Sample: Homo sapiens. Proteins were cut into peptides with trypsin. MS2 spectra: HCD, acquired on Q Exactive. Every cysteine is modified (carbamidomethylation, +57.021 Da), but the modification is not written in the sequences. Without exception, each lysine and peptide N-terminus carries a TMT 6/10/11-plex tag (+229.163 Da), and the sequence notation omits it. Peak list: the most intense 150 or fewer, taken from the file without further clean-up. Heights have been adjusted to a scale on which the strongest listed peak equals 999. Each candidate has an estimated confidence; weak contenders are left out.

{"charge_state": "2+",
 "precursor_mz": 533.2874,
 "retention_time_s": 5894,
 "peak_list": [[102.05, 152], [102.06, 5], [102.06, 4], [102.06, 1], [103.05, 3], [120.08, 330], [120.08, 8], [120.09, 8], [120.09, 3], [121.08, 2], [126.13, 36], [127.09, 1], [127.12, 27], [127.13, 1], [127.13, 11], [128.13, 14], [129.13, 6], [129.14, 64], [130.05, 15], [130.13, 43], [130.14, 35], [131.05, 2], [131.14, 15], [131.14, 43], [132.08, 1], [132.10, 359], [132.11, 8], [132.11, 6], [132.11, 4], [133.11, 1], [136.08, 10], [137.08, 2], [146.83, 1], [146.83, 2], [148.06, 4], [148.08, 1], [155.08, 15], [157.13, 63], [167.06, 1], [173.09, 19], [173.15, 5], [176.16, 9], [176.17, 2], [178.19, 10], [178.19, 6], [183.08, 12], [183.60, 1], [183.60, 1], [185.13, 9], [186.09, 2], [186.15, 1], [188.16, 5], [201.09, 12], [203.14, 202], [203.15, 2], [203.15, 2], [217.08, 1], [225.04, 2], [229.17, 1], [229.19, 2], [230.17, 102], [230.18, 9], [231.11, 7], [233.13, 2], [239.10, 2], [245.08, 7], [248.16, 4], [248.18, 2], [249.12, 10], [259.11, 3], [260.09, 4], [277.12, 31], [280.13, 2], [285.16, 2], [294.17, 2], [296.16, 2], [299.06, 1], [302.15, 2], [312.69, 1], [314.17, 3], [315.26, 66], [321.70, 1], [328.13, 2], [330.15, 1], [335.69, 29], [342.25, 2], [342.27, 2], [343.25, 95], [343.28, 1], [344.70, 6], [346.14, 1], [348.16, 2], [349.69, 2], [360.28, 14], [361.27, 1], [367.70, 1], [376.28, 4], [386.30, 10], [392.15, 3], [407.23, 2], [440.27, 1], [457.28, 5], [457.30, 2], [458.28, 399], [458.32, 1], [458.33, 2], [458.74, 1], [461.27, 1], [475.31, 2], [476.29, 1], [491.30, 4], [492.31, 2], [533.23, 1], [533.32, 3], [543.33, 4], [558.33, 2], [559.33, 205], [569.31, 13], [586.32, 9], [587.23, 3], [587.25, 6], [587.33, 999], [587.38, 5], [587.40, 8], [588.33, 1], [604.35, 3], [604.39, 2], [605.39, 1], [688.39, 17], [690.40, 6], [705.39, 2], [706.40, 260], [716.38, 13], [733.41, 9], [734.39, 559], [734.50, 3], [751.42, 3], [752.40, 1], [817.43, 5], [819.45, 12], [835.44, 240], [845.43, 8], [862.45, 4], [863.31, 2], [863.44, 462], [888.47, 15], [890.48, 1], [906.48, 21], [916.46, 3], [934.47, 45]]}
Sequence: IDEFEAL
Est. probability: 95%
Mods: only the fixed ones | Error: +0.9 ppm | Neutral mass: 1064.560 Da
Identified fragments: 587.33 is b3 | 734.39 is b4 | 863.44 is b5 | 458.28 is b2 | 132.10 is y1 | 120.08 is imm F | 706.40 is a4 | 835.44 is a5 | 559.33 is a3 | 203.14 is y2 | 102.05 is imm E | 230.17 is whole tag | 343.25 is b1 | 315.26 is a1 | 129.14 is reporter | 934.47 is b6 | 130.13 is reporter | 131.14 is reporter | 126.13 is reporter | 130.14 is reporter | 277.12 is int. EF | 127.12 is reporter | 906.48 is a6 | 173.09 is int. EA-CO | 131.14 is reporter | 128.13 is reporter | 569.31 is b3-H2O | 716.38 is b4-H2O | 183.08 is int. EA-H2O | 201.09 is int. EA | 127.13 is reporter | 249.12 is int. EF-CO | 185.13 is y2-H2O | 845.43 is b5-H2O | 245.08 is int. DE | 129.13 is reporter | 259.11 is int. EF-H2O | 392.15 is int. DEF | 916.46 is b6-H2O | 314.17 is y3-H2O | 348.16 is int. FEA | 588.33 is b3 isotope | 127.13 is reporter | 330.15 is int. FEA-H2O | 217.08 is int. DE-CO | 440.27 is b2-H2O